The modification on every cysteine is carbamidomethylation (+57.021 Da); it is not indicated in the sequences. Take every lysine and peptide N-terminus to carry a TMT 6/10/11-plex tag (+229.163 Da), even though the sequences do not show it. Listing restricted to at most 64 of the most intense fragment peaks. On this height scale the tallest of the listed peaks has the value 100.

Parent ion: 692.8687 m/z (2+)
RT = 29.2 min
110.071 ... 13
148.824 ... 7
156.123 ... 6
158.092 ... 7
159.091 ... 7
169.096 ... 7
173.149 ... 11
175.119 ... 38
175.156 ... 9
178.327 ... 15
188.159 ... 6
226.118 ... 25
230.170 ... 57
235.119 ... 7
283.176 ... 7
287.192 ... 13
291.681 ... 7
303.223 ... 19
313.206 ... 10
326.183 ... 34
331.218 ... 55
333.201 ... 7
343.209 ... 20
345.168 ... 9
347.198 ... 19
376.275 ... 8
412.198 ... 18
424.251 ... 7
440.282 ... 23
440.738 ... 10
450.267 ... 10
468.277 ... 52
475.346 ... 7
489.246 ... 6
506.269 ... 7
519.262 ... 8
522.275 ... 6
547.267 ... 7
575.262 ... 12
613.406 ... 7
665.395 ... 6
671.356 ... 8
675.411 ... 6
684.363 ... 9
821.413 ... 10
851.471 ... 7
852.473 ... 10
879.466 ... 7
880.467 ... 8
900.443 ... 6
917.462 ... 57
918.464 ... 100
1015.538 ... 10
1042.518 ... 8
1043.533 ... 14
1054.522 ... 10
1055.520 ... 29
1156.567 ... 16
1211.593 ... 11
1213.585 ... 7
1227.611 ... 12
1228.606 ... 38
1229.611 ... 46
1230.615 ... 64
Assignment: THPQWYPAR
Probability correct: 0.99
Could also be: none
Modified residues: only the fixed ones | Formula: C62[13C]4H94N17[15N]O15 | Theoretical neutral mass: 1383.7251 Da | Mass error: -1.6 ppm | Bonds covered: 6 of 8 | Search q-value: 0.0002
What each peak is:
110.07	H immonium
158.09	y1-NH3
159.09	W immonium
175.12	y1
230.17	cleaved tag
303.22	a1
326.18	y3-NH3
331.22	b1
343.21	y3
347.20	b4^2+
412.20	int PQW
440.28	a2
450.27	b2-H2O
468.28	b2
489.25	y4-NH3
506.27	y4
575.26	int PQWY
851.47	a5
879.47	b5
900.44	y7-NH3
917.46	y7
1054.52	y8

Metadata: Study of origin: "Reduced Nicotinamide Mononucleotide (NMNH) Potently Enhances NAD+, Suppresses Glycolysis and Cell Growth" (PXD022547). Source species: Homo sapiens. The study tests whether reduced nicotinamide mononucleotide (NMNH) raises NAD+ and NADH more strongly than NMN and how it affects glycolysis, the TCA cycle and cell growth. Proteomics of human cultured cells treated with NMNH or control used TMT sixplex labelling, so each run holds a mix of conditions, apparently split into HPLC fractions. Conditions of this sample: material: cultured cells. The digestion used trypsin. Instrument: Orbitrap Fusion Lumos, HCD.